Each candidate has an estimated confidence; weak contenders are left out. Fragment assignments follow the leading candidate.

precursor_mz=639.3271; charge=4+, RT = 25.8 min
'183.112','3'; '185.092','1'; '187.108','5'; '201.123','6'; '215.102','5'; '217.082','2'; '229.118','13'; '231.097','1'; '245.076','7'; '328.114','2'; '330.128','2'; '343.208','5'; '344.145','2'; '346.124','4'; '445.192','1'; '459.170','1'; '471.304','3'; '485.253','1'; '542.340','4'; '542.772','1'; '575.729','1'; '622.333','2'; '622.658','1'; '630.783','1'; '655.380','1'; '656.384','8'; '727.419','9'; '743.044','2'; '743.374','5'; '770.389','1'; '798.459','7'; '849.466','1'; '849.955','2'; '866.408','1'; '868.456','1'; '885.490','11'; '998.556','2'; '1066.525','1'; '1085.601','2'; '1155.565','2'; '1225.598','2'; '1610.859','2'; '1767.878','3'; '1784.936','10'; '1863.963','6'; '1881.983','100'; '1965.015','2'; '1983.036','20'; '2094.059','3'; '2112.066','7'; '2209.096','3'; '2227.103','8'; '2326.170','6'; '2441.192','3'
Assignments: {"343.208": "y3", "471.304": "y4", "542.340": "y5", "656.384": "y6", "727.419": "y7", "798.459": "y8", "885.490": "y9", "1085.601": "y11", "1610.859": "y16", "1784.936": "y18", "1881.983": "y19", "1983.036": "y20", "2112.066": "y21", "2227.103": "y22", "743.044": "y22+++", "2326.170": "y23", "2441.192": "y24", "229.118": "b2", "770.389": "b23+++", "868.456": "y9-NH3", "1863.963": "y19-H2O", "1965.015": "y20-H2O", "2094.059": "y21-H2O", "2209.096": "y22-H2O", "201.123": "a2", "185.092": "internal PS", "187.108": "internal DV-CO", "215.102": "internal DV", "217.082": "internal DE-CO", "231.097": "internal ET", "245.076": "internal DE", "328.114": "internal DET-H2O", "330.128": "internal DVD", "344.145": "internal VDE", "346.124": "internal DET", "445.192": "internal VDET", "459.170": "internal DVDE"}
Interpretation: IDVDETPSSGRQPSSLSAANAKPAR
Confidence: 0.99
Other candidates: -
Molecular formula: C105H176N34O40 | Calculated monoisotopic mass: 2553.2783 Da | Error: +0.4 ppm | Intensity explained: 90% | Bonds covered: 17 of 24 | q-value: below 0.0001 | Taxon: Sordaria macrospora | Residues the ladder does not order: G10-S14, S15-L16, A24-R25

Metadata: The sample was obtained from Sordaria macrospora. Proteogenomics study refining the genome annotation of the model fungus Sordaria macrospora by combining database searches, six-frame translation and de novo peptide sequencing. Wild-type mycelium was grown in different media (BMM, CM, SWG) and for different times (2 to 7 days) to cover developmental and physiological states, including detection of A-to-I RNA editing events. Sample details: strain: R19027 (wild type); genotype: wild type; genome: PRJNA391581; material: mycelium; time: 7 days; medium: BMM liquid medium; method: trypsin digestion, pH 8. Peptides were generated by digestion with trypsin.